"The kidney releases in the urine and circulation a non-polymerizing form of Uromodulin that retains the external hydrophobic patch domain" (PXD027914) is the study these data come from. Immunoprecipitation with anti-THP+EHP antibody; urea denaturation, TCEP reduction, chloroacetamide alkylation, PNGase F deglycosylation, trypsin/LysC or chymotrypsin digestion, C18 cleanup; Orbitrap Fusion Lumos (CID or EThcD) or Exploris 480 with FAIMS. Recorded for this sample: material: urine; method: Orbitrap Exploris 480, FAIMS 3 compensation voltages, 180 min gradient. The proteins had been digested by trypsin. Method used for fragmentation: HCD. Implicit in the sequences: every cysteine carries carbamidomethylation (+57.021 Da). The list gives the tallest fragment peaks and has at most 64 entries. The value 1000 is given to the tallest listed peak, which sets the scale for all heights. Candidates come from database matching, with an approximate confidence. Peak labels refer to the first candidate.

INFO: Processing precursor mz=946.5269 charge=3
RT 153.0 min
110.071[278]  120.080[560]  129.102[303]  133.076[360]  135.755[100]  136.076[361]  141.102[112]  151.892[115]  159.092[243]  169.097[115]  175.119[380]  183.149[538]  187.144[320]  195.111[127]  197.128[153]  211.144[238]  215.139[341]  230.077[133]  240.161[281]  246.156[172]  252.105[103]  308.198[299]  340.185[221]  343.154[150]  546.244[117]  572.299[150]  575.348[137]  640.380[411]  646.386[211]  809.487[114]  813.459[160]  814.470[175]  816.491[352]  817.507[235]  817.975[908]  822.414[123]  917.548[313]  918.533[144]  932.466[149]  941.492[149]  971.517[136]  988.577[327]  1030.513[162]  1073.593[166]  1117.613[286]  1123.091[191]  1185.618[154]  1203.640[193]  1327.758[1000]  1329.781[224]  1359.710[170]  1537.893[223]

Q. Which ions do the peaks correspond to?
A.
y1+ 175.119
PL-CO internal 183.149
a2+ 187.144
PP internal 195.111
b2-H2O+ 197.128
PL internal 211.144
b2+ 215.139
PPL internal 308.198
PLE internal 340.185
b5+ 572.299
y5+ 575.348
y6+ 646.386
b7+ 813.459
y8+ 816.491
y16++ 817.975
y9+ 917.548
y10+ 988.577
y11+ 1117.613
b22-H2O++ 1123.091
b11-H2O+ 1185.618
b11+ 1203.640
y13+ 1327.758
y15+ 1537.893

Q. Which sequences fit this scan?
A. TLEDLKITGTMPPLPLEATGLALSSLR (confidence 99%)

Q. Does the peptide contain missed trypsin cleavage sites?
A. 1 altogether: after K6.

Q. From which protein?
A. Monocyte differentiation antigen CD14 (CD14, P08571), residues 122 to 148.

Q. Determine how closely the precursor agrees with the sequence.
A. The error is -1.1 ppm relative to the theoretical m/z of 946.5279.

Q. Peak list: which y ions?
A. y1, y5, y6, y8, y9, y10, y11, y13, y15 and y16.